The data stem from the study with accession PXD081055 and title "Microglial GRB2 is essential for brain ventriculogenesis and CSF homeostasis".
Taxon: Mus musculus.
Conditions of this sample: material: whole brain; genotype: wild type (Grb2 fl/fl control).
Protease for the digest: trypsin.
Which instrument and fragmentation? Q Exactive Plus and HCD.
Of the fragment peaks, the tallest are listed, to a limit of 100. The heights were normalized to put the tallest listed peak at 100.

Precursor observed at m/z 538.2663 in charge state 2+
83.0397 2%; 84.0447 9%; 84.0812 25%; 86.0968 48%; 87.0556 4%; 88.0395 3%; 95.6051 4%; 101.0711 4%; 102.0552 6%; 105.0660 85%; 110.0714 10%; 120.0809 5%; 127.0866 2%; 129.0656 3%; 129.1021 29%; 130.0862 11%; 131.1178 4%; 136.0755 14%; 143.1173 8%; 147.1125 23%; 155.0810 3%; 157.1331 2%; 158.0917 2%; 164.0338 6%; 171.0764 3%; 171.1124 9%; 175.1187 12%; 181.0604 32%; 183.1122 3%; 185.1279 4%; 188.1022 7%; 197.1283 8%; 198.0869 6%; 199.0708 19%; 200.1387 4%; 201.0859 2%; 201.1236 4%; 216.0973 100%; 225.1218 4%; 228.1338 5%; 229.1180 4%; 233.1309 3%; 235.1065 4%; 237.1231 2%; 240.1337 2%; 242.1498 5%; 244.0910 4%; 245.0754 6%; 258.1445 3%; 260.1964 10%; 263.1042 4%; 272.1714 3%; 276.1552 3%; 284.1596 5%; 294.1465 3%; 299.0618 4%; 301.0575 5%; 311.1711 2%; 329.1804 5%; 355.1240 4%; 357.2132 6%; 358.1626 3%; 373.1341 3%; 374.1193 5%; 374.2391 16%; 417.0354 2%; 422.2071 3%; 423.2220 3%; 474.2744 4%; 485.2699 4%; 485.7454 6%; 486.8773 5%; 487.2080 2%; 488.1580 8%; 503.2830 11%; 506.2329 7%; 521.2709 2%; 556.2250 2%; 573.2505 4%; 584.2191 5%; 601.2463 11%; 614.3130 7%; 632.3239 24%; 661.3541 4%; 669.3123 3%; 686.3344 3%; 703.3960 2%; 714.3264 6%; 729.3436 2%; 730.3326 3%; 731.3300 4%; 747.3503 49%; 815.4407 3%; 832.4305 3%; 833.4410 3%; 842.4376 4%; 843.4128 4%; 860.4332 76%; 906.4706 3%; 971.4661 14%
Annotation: 147.1125 y1, 260.1964 y2, 374.2391 y3, 503.2830 y4, 632.3239 y5, 747.3503 y6, 860.4332 y7, 216.0973 b2, 329.1804 b3, 573.2505 b5, 129.1021 y1-18, 130.0862 y1-17, 357.2132 y3-17, 485.2699 y4-18, 614.3130 y5-18, 729.3436 y6-18, 843.4128 y7-17, 422.2071 y7-17(2+), 971.4661 y8-17, 485.7454 y8-18(2+), 198.0869 b2-18, 199.0708 b2-17, 311.1711 b3-18, 556.2250 b5-17, 188.1022 a2, 200.1387 internal-NL-28, 201.1236 internal-LD-28, 228.1338 internal-NL, 229.1180 internal-LD, 242.1498 internal-QL, 244.0910 internal-EN, 245.0754 internal-DE, 355.1240 internal-EEN-18, 358.1626 internal-LDE, 373.1341 internal-EEN, 374.1193 internal-DEE, 488.1580 internal-DEEN, 84.0447 E-18 immonium, 84.0812 K-17 immonium, 86.0968 L/I immonium, 87.0556 N immonium, 88.0395 D immonium, 101.0711 Q immonium, 102.0552 E immonium
Candidates, best first: {"SQLDEENLK": "99%"}
Modifications: none
Elemental formula: C44H74N12O19
Calculated mass: 1074.5193 Da
Precursor mass error: -1.2 ppm
Intensity explained: 63%
Bond coverage: 7 of 8
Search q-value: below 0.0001
Source protein: Serine/threonine-protein kinase SIK3 (Sik3, Q6P4S6)
Species: Mus musculus
Order not shown by the fragments: S1-Q2